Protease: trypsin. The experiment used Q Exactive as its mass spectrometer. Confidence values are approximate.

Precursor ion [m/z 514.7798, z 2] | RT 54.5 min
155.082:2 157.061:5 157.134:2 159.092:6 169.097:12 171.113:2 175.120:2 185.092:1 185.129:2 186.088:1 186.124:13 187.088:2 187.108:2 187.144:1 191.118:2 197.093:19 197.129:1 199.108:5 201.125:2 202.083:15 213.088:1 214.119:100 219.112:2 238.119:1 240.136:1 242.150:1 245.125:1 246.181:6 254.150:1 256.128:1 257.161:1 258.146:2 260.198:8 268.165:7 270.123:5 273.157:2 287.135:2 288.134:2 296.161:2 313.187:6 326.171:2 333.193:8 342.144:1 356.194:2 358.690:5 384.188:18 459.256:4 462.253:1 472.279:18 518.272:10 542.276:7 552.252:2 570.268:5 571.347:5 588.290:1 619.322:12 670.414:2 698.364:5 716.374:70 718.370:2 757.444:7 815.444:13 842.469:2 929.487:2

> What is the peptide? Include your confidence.
VNVPTGQWK
Confidence: 99%
Competing matches: none close

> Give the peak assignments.
333.193 -> y(2) | 518.272 -> y(4) | 619.322 -> y(5) | 716.374 -> y(6) | 358.690 -> y(6)(2+) | 815.444 -> y(7) | 929.487 -> y(8) | 214.119 -> b(2) | 313.187 -> b(3) | 698.364 -> y(6)-H2O | 197.093 -> b(2)-NH3 | 296.161 -> b(3)-NH3 | 186.124 -> a(2) | 171.113 -> int(PT-CO) | 186.088 -> int(GQ) | 197.129 -> int(VP) | 199.108 -> int(PT) | 238.119 -> int(PTG-H2O) | 256.128 -> int(PTG) | 287.135 -> int(TGQ) | 384.188 -> int(PTGQ) | 570.268 -> int(PTGQW) | 159.092 -> imm W